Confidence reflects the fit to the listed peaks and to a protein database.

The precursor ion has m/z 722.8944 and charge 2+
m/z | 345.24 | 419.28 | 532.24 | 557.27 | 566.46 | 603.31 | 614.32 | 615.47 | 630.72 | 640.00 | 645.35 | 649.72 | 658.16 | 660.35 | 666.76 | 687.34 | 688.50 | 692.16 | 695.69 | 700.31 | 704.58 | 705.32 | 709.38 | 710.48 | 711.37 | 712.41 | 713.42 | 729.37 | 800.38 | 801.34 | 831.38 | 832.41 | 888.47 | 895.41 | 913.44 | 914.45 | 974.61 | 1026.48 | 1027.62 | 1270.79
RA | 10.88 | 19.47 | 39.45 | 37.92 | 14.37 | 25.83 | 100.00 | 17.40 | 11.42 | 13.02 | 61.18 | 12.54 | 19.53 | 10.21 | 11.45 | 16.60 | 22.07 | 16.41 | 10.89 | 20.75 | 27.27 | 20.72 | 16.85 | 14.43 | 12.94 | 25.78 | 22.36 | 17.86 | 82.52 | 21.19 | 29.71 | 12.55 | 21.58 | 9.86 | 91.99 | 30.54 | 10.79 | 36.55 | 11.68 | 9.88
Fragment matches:
m/z 345.24: y3 +GLR
m/z 557.27: y5 +PD
m/z 614.32: y6 +G
m/z 729.37: y7 +N(+0.98)
m/z 800.38: y8 +A
m/z 913.44: y9 +L
m/z 1026.48: y10 +I
m/z 630.72: y12²⁺ +AY
m/z 687.34: y13²⁺ +L
m/z 419.28: b4
m/z 532.24: b5 +I
m/z 645.35: b6 +L
m/z 831.38: b8 +AN(+0.98)
m/z 888.47: b9 +G
m/z 895.41: y9-H2O
m/z 615.47: y6 M+1
m/z 801.34: y8 M+1
m/z 832.41: b8 M+1
m/z 914.45: y9 M+1
m/z 1027.62: y10 M+1
What it could be:
1. ALAYILAN(+0.98)GPDGLR, high, 99%
PTMs: deamidation on N8
Calculated monoisotopic mass: 1443.7722 Da
Matched intensity: 67%
Bond coverage: 9 of 13
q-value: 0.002

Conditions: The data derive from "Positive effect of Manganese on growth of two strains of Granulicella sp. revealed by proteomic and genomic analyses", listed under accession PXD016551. Material from Granulicella sp. was analysed. Conditions of this sample: strain: 5B5; genome: CP046444; material: cells (cytosolic protein extract); time: day 4 of growth; medium: PSYL5 medium. Cleaved with trypsin. Measured on LTQ Orbitrap Velos (CID). Low-resolution MS/MS; allow 0.5 m/z on fragment masses.